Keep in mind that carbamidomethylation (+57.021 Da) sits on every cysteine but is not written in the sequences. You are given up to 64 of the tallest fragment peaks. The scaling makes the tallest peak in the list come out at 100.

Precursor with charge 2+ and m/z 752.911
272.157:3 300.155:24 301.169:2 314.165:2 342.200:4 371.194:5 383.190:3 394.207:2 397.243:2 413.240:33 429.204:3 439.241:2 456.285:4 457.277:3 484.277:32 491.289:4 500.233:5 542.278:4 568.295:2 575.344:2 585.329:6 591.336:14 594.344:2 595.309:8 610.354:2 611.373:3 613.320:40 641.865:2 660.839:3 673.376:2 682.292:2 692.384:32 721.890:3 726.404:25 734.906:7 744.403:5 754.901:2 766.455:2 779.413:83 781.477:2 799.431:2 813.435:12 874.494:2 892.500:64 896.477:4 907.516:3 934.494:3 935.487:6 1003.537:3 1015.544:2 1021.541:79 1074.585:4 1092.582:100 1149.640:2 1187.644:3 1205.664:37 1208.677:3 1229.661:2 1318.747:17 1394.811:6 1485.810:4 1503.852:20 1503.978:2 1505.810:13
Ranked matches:
#1 DALLAELSTTK[hydroxyisobutyryl]EK - high, 90%
Modifications: hydroxyisobutyrylation on K11
Chemical formula: C65H113N15O25
Calculated mass: 1503.8032 Da
Share of listed intensity explained: 81%
Cleavages seen: 9 of 12
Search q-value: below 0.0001
Protein's organism: Mus musculus
Residues the ladder does not order: D1-A2, T10-K11, E12-K13
Assignments: b3+ at 300.155; b4+ at 413.240; a5+ at 456.285; b5+ at 484.277; a6+ at 585.329; y4+ at 591.336; b6-H2O+ at 595.309; b6+ at 613.320; y5+ at 692.384; b7+ at 726.404; p-NH3++ at 744.403; y6+ at 779.413; b8+ at 813.435; y7-H2O+ at 874.494; y7+ at 892.500; b9-H2O+ at 896.477; y8-H2O+ at 1003.537; y8+ at 1021.541; y9+ at 1092.582; y10-H2O+ at 1187.644; y10+ at 1205.664; b11+ at 1229.661; y11+ at 1318.747

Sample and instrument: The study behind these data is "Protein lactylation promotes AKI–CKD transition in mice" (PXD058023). The sample analysed here came from Mus musculus. Protease: trypsin. The mass spectrometer used for acquisition was timsTOF Pro. The peak lists were processed by MaxQuant, which moves fragments of known charge to their 1+ m/z.